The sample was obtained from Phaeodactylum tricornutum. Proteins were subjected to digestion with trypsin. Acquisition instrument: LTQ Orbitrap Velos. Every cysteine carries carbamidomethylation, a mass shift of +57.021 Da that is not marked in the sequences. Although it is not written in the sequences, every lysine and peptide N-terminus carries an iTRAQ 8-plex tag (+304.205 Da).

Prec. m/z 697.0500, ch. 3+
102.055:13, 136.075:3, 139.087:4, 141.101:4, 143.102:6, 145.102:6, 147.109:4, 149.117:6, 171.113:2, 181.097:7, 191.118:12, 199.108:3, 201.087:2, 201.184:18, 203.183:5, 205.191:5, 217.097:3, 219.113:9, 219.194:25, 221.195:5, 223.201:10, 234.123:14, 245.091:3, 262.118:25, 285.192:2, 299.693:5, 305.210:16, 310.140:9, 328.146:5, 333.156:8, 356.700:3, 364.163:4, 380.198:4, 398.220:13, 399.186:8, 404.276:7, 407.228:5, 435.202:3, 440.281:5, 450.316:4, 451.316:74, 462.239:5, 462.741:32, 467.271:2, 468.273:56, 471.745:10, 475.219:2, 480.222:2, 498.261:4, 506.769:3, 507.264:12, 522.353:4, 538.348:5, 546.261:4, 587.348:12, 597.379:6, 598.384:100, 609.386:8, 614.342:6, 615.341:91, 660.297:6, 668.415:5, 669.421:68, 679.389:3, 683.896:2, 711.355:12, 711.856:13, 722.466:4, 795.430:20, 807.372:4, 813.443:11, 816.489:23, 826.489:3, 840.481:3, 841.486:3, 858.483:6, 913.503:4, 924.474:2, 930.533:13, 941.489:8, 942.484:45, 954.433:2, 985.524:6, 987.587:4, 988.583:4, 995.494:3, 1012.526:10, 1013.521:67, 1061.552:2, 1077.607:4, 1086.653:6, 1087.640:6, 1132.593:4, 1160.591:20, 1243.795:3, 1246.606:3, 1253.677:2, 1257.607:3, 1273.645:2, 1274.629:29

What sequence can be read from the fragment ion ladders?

The 3+ precursor ion, m/z 697.0500, has neutral mass 2088.128 Da.

In the y series, reading runs from the C-terminus and begins at water plus a proton (19.018):
y1 451.316: +432.298 = K(+304.21)
y2 598.384: +147.068 = F
y3 669.421: +71.037 = A
y4 816.489: +147.068 = F
y5 930.533: +114.044 = N
y6 1077.607: +147.074 = F
Last y -> MH+ (whole peptide): 1011.53 = a gap that this step does not resolve

b ladder, read from the N-terminal end, beginning with a proton (1.007):
b1 468.273: +467.266 = Y with the terminal +304.21
b2 615.341: +147.068 = F
b4 813.443: +198.102 = a gap consistent with P + T
b5 941.489: +128.046 = Q
b6 1012.526: +71.037 = A
b8 1273.645: +261.119 = a gap consistent with F + N

These singly charged ions give only part of the sequence: YF<198.102>QAFNFAFK.

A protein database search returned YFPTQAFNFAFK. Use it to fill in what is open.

PT weighs 198.100, for the gap of 198.102.
Peptide mass: 2088.129 Da (calculated).

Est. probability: 0.99
Peak annotations: 136.075 = Imm-Y, 171.113 = internal PT-CO, 181.097 = internal PT-H2O, 191.118 = internal AF-CO, 199.108 = internal PT, 219.113 = internal AF, 234.123 = internal FN-CO, 262.118 = internal FN, 299.693 = y(2)^2+, 305.210 = tag ion, 333.156 = internal AFN, 440.281 = a(1), 451.316 = y(1), 468.273 = b(1), 480.222 = internal AFNF, 587.348 = a(2), 598.384 = y(2), 615.341 = b(2), 669.421 = y(3), 795.430 = b(4)-H2O, 813.443 = b(4), 816.489 = y(4), 913.503 = y(5)-NH3, 924.474 = b(5)-NH3, 930.533 = y(5), 941.489 = b(5), 1012.526 = b(6), 1077.607 = y(6), 1273.645 = b(8)